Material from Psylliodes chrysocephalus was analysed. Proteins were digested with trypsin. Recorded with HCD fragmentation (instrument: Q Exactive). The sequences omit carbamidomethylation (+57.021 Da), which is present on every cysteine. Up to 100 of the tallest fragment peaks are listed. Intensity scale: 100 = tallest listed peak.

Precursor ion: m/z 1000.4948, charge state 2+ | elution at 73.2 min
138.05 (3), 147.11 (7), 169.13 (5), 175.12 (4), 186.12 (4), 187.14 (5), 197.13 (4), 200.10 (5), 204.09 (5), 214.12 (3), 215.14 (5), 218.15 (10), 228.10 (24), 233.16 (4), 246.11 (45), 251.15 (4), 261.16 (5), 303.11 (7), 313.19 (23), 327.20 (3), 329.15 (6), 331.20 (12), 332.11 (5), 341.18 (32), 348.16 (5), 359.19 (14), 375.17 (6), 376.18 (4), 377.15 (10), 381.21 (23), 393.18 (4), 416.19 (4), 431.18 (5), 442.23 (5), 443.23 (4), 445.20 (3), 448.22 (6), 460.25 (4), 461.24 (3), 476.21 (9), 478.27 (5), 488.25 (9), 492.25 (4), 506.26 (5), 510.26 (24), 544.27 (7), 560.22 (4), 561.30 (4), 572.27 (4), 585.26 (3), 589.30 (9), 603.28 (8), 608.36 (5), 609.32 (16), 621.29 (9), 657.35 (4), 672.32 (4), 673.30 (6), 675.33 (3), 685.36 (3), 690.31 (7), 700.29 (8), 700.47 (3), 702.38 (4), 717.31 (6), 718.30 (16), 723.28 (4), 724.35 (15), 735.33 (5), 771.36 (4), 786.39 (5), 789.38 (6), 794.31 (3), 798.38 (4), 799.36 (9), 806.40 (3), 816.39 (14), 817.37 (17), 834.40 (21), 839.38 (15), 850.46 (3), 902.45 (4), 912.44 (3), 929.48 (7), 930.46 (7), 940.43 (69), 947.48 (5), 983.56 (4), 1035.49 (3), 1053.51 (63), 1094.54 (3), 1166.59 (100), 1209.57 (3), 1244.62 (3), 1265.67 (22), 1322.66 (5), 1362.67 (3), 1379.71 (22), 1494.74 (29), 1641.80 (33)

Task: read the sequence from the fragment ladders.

The precursor ion at m/z 1000.4948 carries charge 2+, so its neutral mass is 1998.975 Da.

y ions read from the C-terminal end; the starting point is water plus a proton (19.018):
y1 147.11: +128.09 = K
y2 218.15: +71.04 = A
y3 381.21: +163.06 = Y
y4 510.26: +129.05 = E
y5 609.32: +99.06 = V
y6 724.35: +115.03 = D
y7 839.38: +115.03 = D
y8 940.43: +101.05 = T
y9 1053.51: +113.08 = L/I
y10 1166.59: +113.08 = L/I
y11 1265.67: +99.08 = V
y12 1379.71: +114.04 = N
y13 1494.74: +115.03 = D
y14 1641.80: +147.06 = F
From the last y ion up to MH+: 358.18 = an unassigned stretch

b ions, from the N-terminus, starting at a proton (1.007):
b 246.11: +245.10 = a gap that fits M + N (order open)
b 359.19: +113.08 = L/I
b 506.26: +147.07 = F
b 621.29: +115.03 = D
b 735.33: +114.04 = N
b 834.40: +99.07 = V
b 947.48: +113.08 = L/I

Partial sequence: [245.10 Da]LFDNVLLTDDVEYAK. L = Leu or Ile.

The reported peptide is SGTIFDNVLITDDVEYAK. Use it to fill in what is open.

- SGT: calculated 245.101, observed 245.10
The whole peptide comes to 1998.979 Da, against 1998.975 measured.

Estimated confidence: almost certain, 99%
Explained peaks: 147.11 [y1]; 218.15 [y2]; 381.21 [y3]; 510.26 [y4]; 609.32 [y5]; 724.35 [y6]; 839.38 [y7]; 940.43 [y8]; 1053.51 [y9]; 1166.59 [y10]; 1265.67 [y11]; 1379.71 [y12]; 1494.74 [y13]; 1641.80 [y14]; 246.11 [b3]; 359.19 [b4]; 506.26 [b5]; 621.29 [b6]; 735.33 [b7]; 834.40 [b8]; 947.48 [b9]; 492.25 [y4-H2O]; 228.10 [b3-H2O]; 341.18 [b4-H2O]; 488.25 [b5-H2O]; 603.28 [b6-H2O]; 717.31 [b7-H2O]; 718.30 [b7-NH3]; 816.39 [b8-H2O]; 817.37 [b8-NH3]; 929.48 [b9-H2O]; 930.46 [b9-NH3]; 331.20 [a4]; 478.27 [a5]; 186.12 [internal-NV-CO]; 187.14 [internal-TI-CO]; 197.13 [internal-TI-H2O]; 214.12 [internal-NV]; 215.14 [internal-TI]; 233.16 [internal-IF-CO]; 261.16 [internal-IF]; 327.20 [internal-NVL]; 329.15 [internal-DNV]; 332.11 [internal-TDD]; 376.18 [internal-IFD]; 377.15 [internal-FDN]; 476.21 [internal-FDNV]